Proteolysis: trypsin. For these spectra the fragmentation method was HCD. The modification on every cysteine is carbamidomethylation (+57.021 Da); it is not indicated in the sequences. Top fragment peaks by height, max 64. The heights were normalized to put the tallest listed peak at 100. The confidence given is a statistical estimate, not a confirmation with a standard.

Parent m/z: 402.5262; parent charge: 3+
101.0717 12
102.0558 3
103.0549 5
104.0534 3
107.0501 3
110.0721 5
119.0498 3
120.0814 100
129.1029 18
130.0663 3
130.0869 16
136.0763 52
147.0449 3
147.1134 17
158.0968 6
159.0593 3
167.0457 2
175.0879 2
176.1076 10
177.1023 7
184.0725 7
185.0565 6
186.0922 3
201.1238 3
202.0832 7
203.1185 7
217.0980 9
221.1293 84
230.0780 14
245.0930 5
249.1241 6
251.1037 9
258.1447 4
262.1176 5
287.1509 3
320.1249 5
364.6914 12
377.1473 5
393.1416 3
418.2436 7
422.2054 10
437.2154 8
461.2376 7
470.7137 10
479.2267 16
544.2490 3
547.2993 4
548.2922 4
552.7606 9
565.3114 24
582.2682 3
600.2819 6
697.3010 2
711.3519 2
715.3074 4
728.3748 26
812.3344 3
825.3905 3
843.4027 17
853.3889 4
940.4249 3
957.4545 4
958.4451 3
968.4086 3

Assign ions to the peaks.
147.1134 = y1 +K, 418.2436 = y3 +RD, 565.3114 = y4 +F, 728.3748 = y5 +Y, 364.6914 = y5++, 843.4027 = y6 +D, 422.2054 = y6++, 957.4545 = y7 +N, 479.2267 = y7++, 552.7606 = y8++ +F, 249.1241 = b2 +TF, 129.1029 = y1-H2O, 130.0869 = y1-NH3, 547.2993 = y4-H2O, 711.3519 = y5-NH3, 825.3905 = y6-H2O, 940.4249 = y7-NH3, 470.7137 = y7-NH3++, 544.2490 = y8-NH3++, 221.1293 = a2, 202.0832 = int ND-CO, 230.0780 = int ND, 262.1176 = int FN, 377.1473 = int FND, 393.1416 = int NDY, 582.2682 = int DYFR, 120.0814 = immonium F, 136.0763 = immonium Y

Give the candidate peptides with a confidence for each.
  TFNDYFRDK (almost certain, 99%)